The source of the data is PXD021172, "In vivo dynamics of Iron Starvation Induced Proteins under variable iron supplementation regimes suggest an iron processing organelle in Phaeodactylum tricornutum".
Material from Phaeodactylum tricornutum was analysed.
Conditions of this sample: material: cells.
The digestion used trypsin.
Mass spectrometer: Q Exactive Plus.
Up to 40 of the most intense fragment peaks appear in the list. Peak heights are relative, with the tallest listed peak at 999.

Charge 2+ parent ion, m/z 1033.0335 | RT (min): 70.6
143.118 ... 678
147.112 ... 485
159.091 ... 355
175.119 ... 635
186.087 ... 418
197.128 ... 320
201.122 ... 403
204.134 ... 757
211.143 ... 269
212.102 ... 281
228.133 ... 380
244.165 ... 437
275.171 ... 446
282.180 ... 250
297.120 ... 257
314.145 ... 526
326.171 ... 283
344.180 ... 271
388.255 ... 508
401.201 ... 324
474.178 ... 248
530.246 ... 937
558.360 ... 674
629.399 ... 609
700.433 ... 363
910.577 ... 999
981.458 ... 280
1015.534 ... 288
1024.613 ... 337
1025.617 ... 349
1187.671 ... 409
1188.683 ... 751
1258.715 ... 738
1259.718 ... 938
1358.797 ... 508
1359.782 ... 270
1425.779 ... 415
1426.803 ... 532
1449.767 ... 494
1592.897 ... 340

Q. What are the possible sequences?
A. ANQC(+57.02)SFVAYNPLAAGLLAGK
Assignment confidence: confident, 99%

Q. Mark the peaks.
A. 147.11: y1 +K | 204.13: y2 +G | 275.17: y3 +A | 388.26: y4 +L | 558.36: y6 +GL | 629.40: y7 +A | 700.43: y8 +A | 910.58: y10 +PL | 1024.61: y11 +N | 1187.67: y12 +Y | 1258.72: y13 +A | 186.09: b2 +AN | 314.15: b3 +Q | 474.18: b4 +C(+57.02) | 297.12: b3-NH3 | 211.14: internal PL | 212.10: internal NP | 282.18: internal PLA | 1025.62: y11 isotope | 1259.72: y13 isotope

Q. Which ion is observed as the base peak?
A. That peak, m/z 910.577, is y10: the last 10 residues (PLAAGLLAGK), charge 1+.

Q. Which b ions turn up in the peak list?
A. b2, b3 and b4.

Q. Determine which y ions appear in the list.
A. y1, y2, y3, y4, y6, y7, y8, y10, y11, y12 and y13.

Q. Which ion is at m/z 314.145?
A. m/z 314.145 represents b3, namely the first 3 residues (ANQ), charge 1+.